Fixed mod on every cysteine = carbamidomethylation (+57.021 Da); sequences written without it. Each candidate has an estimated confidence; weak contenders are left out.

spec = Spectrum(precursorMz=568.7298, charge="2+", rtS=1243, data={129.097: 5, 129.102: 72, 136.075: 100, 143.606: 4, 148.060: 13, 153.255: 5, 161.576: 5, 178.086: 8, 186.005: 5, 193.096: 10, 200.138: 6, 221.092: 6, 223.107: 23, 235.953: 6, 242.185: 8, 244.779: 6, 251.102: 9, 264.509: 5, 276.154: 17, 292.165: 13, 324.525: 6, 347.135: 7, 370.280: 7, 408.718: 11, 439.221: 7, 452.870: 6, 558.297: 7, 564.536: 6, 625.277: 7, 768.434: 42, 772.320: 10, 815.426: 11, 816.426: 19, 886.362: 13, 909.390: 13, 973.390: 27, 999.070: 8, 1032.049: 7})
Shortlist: {"YSNM(ox)GEYKE": "99%"}
Formula: C48H69N11O19S | Precursor error: -3.6 ppm | Intensity explained: 48% | Bonds covered: 7 of 8 | Taxon: Flavobacterium johnsoniae
Peak identities: 136.075 -> immonium Y, 973.390 -> y8, 223.107 -> a2, 276.154 -> y2, 886.362 -> y7, 148.060 -> y1, 292.165 -> YK internal, 909.390 -> y8-64, 772.320 -> y6, 251.102 -> b2, 625.277 -> y5, 347.135 -> b3-18, 439.221 -> y3

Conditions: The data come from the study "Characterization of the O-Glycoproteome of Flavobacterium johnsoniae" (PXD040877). Species of origin: Flavobacterium johnsoniae UW101. Conditions of this sample: strain: UW101; extract: SDS-PAGE gel bands, trypsin digest. Digest: trypsin. Source instrument: Orbitrap Fusion Lumos.